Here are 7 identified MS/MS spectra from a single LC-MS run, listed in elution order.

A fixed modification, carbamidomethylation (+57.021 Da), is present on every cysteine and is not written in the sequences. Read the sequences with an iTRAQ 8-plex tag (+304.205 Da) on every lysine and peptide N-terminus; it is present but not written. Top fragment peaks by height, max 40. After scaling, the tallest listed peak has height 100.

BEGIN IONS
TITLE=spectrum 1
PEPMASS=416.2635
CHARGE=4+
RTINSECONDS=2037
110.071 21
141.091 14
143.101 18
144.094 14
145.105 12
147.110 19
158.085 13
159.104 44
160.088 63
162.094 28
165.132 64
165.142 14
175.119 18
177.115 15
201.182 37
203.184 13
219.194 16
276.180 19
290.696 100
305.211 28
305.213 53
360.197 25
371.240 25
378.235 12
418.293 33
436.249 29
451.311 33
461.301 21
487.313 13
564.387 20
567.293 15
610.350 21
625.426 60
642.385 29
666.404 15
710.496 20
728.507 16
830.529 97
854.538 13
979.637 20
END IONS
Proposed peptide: ISHLVLPVQPVR
Conf.: high, 90%
Elemental formula: C70[13C]7H132N21[15N]O18
Protein: Torsin-1A-interacting protein 2 (Tor1aip2, Q8BYU6)
Taxon: Mus musculus
Measured neutral mass: 1661.025 Da
Marked peaks:
ion	m/z
b1	418.293
b3	642.385
intact tag	305.211
y3	371.240
imm H	110.071
y1	175.119
b5	854.538
b2-H2O	487.313
b4²⁺	378.235

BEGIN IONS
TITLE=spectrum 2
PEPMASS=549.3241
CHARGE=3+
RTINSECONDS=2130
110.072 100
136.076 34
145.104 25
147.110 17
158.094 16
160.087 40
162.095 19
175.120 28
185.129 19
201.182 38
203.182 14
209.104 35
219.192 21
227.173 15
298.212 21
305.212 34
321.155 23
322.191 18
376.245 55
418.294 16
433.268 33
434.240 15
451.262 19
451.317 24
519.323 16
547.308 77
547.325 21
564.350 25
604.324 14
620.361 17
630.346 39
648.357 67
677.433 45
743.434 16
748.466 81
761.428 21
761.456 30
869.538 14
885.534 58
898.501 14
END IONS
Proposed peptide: AGNTIHAILLYR
Conf.: very high, 99%
Elemental formula: C68[13C]7H124N21[15N]O19
Protein: Carnitine O-palmitoyltransferase 1, liver isoform (Cpt1a, P97742)
Taxon: Mus musculus
Measured neutral mass: 1644.950 Da
Marked peaks:
ion	m/z
imm H	110.072
y6	748.466
b3	547.308
b4	648.357
y7	885.534
b1	376.245
y5	677.433
b4-H2O	630.346
int(HA)	209.104
imm Y	136.076
intact tag	305.212
b2	433.268
b5	761.456
y1	175.120
y4	564.350
y2-NH3	321.155
int(AIL)	298.212
y4-NH3	547.325
int(AI)	185.129
y3	451.262
a4	620.361
y1-NH3	158.094
a3	519.323
b5-H2O	743.434
int(IL)	227.173
y3-NH3	434.240
b6	898.501

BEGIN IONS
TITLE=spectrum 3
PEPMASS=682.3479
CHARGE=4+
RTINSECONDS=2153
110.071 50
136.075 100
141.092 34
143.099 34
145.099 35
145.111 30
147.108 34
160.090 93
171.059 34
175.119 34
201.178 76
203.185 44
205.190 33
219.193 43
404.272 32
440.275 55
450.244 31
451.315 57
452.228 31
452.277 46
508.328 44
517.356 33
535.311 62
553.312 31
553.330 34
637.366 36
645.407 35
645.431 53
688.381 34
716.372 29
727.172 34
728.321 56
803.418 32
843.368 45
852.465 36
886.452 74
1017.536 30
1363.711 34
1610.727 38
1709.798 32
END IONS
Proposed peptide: FTYSTLVDGCTSHTGTWGK
Conf.: high, 90%
Elemental formula: C107[13C]14H184N30[15N]2O37S
Protein: Collagen alpha-1(I) chain (Col1a1, P11087)
Taxon: Mus musculus
Measured neutral mass: 2725.362 Da
Marked peaks:
ion	m/z
imm Y	136.075
b5-H2O	886.452
b2-H2O	535.311
y1	451.315
imm H	110.071
b1	452.277
y2	508.328
y12	1610.727
y5	852.465
b2	553.330
a3	688.381
y13	1709.798
b4	803.418
b6	1017.536
b3	716.372

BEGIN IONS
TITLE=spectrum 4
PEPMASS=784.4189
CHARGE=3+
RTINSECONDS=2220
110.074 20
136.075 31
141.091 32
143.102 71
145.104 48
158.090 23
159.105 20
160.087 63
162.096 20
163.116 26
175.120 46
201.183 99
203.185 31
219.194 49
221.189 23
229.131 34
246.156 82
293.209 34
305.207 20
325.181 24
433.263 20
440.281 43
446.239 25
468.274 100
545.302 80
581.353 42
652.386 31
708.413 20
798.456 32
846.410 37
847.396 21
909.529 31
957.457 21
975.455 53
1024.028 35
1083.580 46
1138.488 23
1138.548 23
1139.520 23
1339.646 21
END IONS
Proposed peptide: YLAEKYEWDVAEAR
Conf.: very high, 99%
Elemental formula: C94[13C]14H163N25[15N]2O31
Protein: Elongation factor 2 (Eef2, P58252)
Taxon: Mus musculus
Measured neutral mass: 2350.235 Da
Marked peaks:
ion	m/z
b1	468.274
y2	246.156
y5	545.302
y8	975.455
y1	175.120
a1	440.281
b2	581.353
y7	846.410
y2-NH3	229.131
imm Y	136.075
b3	652.386
y4	446.239
y1-NH3	158.090
y8-H2O	957.457

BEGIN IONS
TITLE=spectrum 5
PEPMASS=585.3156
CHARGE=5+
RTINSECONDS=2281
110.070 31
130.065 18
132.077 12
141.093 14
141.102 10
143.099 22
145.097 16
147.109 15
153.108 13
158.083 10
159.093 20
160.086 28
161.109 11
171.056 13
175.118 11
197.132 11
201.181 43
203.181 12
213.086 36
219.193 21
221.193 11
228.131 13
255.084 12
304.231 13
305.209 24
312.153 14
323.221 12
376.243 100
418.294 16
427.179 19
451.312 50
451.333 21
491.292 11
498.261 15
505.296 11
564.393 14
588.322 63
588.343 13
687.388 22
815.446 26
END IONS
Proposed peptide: APDVQLNAPDVDVHGPEWNLK
Conf.: high, 90%
Elemental formula: C117[13C]14H204N34[15N]2O39
Protein: AHNAK nucleoprotein (Ahnak, E9Q616)
Taxon: Mus musculus
Measured neutral mass: 2921.542 Da
Marked peaks:
ion	m/z
b1	376.243
b3	588.322
y1	451.312
imm H	110.070
b5	815.446
intact tag	305.209
b4	687.388
int(PDVD)	427.179
int(PDV)	312.153
y2	564.393

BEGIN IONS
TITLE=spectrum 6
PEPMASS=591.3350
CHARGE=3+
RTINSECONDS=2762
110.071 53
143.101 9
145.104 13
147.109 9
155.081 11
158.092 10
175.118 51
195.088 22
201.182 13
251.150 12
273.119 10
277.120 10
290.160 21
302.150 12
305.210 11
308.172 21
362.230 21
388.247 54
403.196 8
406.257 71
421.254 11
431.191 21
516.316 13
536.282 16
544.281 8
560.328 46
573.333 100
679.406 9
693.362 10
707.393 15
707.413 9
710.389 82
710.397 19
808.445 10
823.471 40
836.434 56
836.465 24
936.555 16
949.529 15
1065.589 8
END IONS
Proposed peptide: TPGFEIIHGLLDR
Conf.: very high, 99%
Elemental formula: C74[13C]7H130N21[15N]O22
Protein: Phenylalanine--tRNA ligase beta subunit (Farsb, Q9WUA2)
Taxon: Mus musculus
Measured neutral mass: 1770.983 Da
Marked peaks:
ion	m/z
y5	573.333
b1	406.257
b5	836.434
imm H	110.071
y1	175.118
b3	560.328
y7	823.471
int(HG)	195.088
int(PGFE)	431.191
y6	710.397
y8	936.555
b6	949.529
b4	707.393
y4	516.316
int(PGF)	302.150
int(IH)	251.150
int(PG)	155.081
intact tag	305.210
int(IIHG)	421.254
y1-NH3	158.092
y2-NH3	273.119
y6-NH3	693.362
a5	808.445
a4	679.406
y9	1065.589

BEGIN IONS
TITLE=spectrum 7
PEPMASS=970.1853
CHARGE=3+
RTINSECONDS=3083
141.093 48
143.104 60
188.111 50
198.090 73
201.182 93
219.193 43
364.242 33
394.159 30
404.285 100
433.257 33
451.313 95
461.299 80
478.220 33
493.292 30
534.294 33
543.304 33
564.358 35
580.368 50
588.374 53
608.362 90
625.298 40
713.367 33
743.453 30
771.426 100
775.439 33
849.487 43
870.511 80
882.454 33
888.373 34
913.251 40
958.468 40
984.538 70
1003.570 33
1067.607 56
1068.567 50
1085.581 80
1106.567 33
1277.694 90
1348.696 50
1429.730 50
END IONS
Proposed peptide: VGFYVNTFQSIAGLEENFHK
Conf.: very high, 99%
Elemental formula: C121[13C]14H202N32[15N]2O37
Protein: Myc box-dependent-interacting protein 1 (Bin1, O08539)
Taxon: Mus musculus
Measured neutral mass: 2907.534 Da
Marked peaks:
ion	m/z
b1	404.285
b4	771.426
y1	451.313
b3	608.362
y8	1277.694
b2	461.299
b5	870.511
b7	1085.581
b6	984.538
y2	588.374
a3	580.368
b7-NH3	1068.567
y9	1348.696
b10-H2O	1429.730
y4	849.487

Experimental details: Species: Mus musculus. Sample conditions: material: cultured fibroblast cells; time: 24 h treatment; medium: DMEM with 10% fetal bovine serum; mixed in run: normal NIH-3T3 and Ras-transformed NIH-3T3 cells treated with vehicle (DMSO), geldanamycin, PU-H71 or pochoxime A. Protease: trypsin. Recorded on TripleTOF 5600.